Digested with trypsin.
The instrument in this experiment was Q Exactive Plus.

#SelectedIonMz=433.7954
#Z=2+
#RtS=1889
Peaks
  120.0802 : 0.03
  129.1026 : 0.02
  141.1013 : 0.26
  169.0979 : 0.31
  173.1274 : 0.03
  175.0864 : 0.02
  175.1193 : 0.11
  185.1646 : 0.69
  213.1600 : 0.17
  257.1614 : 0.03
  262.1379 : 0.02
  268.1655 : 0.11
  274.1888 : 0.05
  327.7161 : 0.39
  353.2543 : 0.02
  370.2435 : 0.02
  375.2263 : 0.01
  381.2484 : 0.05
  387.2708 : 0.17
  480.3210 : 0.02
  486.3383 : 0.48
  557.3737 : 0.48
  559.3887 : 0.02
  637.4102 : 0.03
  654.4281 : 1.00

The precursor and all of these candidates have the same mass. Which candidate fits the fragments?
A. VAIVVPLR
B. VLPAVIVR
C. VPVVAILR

B, which is VLPAVIVR. Count of matched b and y ions: 1 for A, 10 for B and 1 for C.

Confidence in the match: 99%
Matched peaks:
175.1193: y1
274.1888: y2
387.2708: y3
486.3383: y4
557.3737: y5
654.4281: y6
327.7161: y6^2
213.1600: b2
381.2484: b4
480.3210: b5
257.1614: y2-NH3
370.2435: y3-NH3
637.4102: y6-NH3
185.1646: a2
353.2543: a4
141.1013: int PA-CO
169.0979: int PA
268.1655: int PAV